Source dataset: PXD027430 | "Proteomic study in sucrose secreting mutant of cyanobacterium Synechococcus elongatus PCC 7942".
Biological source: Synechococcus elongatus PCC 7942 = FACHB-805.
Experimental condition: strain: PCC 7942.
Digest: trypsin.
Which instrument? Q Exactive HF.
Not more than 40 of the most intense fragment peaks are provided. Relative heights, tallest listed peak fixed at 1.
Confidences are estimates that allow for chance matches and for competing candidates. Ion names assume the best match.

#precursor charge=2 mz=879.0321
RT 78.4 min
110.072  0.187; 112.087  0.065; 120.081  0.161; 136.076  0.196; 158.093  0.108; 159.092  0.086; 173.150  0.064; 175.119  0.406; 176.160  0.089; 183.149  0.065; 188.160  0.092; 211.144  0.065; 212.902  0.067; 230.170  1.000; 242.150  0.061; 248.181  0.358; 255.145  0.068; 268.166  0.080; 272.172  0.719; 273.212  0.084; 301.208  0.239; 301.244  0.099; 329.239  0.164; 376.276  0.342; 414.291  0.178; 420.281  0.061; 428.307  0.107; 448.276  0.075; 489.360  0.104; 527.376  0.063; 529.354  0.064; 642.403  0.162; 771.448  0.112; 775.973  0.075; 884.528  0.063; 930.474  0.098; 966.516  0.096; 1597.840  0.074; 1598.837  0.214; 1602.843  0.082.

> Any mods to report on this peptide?
Yes, this peptide has a TMT 6/10/11-plex tag on the N-terminus and a TMT 6/10/11-plex tag on K11.

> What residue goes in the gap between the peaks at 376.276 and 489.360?
They sit 113.084 apart, and that matches leucine or isoleucine (L/I) (residue mass 113.084).

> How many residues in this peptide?
Peptide length = 11 residues.

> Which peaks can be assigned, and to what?
376.28 [y1]; 489.36 [y2]; 301.21 [b1]; 414.29 [b2]; 527.38 [b3]; 642.40 [b4]; 771.45 [b5]; 884.53 [b6]; 273.21 [a1]; 230.17 [intact tag]

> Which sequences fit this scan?
[TMT6plex]-ALIDELQQQLK[TMT6plex]
Probability correct: 99%